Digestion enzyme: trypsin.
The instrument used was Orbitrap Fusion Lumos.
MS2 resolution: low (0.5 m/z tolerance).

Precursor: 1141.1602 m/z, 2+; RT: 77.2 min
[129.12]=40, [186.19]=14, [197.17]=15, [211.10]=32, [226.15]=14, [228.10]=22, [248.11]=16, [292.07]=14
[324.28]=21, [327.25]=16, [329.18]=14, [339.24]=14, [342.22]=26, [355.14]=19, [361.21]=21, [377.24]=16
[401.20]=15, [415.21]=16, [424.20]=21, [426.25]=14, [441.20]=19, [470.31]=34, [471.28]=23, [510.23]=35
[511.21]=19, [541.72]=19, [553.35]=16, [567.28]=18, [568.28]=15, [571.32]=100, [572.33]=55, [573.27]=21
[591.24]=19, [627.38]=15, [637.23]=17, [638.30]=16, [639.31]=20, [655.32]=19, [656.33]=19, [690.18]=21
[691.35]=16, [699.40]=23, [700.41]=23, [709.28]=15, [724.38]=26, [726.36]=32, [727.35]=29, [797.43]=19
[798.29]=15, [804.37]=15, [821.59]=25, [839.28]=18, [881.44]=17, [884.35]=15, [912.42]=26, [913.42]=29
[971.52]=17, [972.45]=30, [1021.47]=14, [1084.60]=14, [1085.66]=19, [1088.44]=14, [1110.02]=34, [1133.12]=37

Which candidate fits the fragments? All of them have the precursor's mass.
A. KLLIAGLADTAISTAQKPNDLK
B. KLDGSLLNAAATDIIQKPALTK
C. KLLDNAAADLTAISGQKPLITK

C; KLLDNAAADLTAISGQKPLITK.

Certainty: almost certain, 99%
Peak assignments: 129.12 y1-H2O; 248.11 y2; 327.25 a3; 355.14 b3; 361.21 y3; 470.31 b4; 553.35 y5-H2O; 567.28 b5-NH3; 571.32 y5; 627.38 a6; 637.23 b6-H2O; 655.32 b6; 699.40 y6; 709.28 b7-NH3; 726.36 b7; 797.43 b8; 884.35 a9 or y8; 912.42 b9; 971.52 y9; 1084.60 y10; 1133.12 precursor-NH3(2+)